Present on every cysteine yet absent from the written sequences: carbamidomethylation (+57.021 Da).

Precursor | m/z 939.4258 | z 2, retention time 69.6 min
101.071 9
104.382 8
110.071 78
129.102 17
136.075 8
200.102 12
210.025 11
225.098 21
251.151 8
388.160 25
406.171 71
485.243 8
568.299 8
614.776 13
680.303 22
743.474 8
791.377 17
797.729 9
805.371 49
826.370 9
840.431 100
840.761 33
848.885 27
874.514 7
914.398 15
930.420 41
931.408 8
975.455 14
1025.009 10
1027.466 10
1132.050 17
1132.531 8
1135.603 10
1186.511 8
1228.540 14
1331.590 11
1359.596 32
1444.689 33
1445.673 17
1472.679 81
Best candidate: ARAGEGNEEISNMIHSY (very strong)
Modifications: none
Monoisotopic mass: 1876.8374 Da
Precursor error: -0.2 ppm
Intensity explained: 62%
Backbone bonds with an ion: 8 of 16
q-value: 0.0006
From protein: Kinesin-like protein KIF21A (KIF21A, Q7Z4S6)
Species: Homo sapiens
Precursor neutral mass: 1876.837 Da
Residues whose order the peaks leave open: A1-E5, G6-E9, S11-N12
Assignments: y3 at 406.171, b5 at 485.243, b9 at 914.398, b10 at 1027.466, b12 at 1228.540, b12 2+ at 614.776, b13 at 1359.596, b13 2+ at 680.303, b14 at 1472.679, b15 2+ at 805.371, b16 2+ at 848.885, y3-H2O at 388.160, a13 at 1331.590, a14 at 1444.689, p-H2O 2+ at 930.420, internal-HS at 225.098, internal-IH at 251.151, immonium H at 110.071, immonium Y at 136.075

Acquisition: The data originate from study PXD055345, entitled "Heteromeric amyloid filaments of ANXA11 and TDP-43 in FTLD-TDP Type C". The biological source of the sample is Homo sapiens. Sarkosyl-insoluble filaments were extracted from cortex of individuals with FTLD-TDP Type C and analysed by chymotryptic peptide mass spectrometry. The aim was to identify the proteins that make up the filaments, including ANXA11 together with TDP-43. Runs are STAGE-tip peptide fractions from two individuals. Sample conditions: material: prefrontal cortex, sarkosyl-insoluble filament extract; clinical group: FTLD-TDP type C; extract: sarkosyl-insoluble, chymotrypsin digest; fraction: 2. The peptides come from proteins digested with chymotrypsin. Acquisition details: instrument Q Exactive Plus, fragmentation HCD.